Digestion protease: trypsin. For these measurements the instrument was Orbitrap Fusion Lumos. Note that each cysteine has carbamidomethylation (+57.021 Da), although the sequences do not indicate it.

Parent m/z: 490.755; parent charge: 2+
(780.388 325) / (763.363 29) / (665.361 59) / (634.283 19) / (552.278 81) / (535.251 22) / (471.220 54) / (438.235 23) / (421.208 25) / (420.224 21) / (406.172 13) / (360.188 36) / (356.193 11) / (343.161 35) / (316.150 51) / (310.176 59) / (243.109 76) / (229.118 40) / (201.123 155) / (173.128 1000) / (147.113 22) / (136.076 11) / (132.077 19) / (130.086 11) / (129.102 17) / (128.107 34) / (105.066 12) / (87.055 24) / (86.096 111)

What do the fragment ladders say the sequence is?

Taking the precursor at m/z 490.755 with its charge of 2+, we get a neutral mass of 979.495 Da.

Series: y; read from: C-terminus; start: water plus a proton (19.018):
y1 147.113: +128.095 = K
y2 310.176: +163.063 = Y
y3 438.235: +128.059 = Q
y4 552.278: +114.043 = N
y5 665.361: +113.083 = L/I
y6 780.388: +115.027 = D
The last y ion falls 200.11 short of MH+, which corresponds to a gap (could be L/I + S, or T + V, in either order)

The b series is read from the N-terminus and starts from a proton (1.007):
b2 201.123: +200.116 = a gap (could be L/I + S, or T + V, in either order)
b3 316.150: +115.027 = D

What the steps support is (200.116 Da)DLNQYK; they leave the rest open. Mass does not tell L from I, so L stands for either.

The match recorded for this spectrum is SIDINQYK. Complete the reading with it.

Gap 200.116 -> SI (200.116)
Calculated mass 979.497 Da; observed 979.495 Da.

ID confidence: very strong
Ion assignments: 86.096 immonium L/I | 87.055 immonium N | 129.102 y1-H2O | 130.086 y1-NH3 | 136.076 immonium Y | 147.113 y1 | 173.128 a2 | 201.123 b2 | 229.118 int ID | 243.109 int NQ | 310.176 y2 | 316.150 b3 | 343.161 int DIN | 356.193 int INQ | 406.172 int NQY | 420.224 y3-H2O | 421.208 y3-NH3 | 438.235 y3 | 471.220 int DINQ | 535.251 y4-NH3 | 552.278 y4 | 665.361 y5 | 763.363 y6-NH3 | 780.388 y6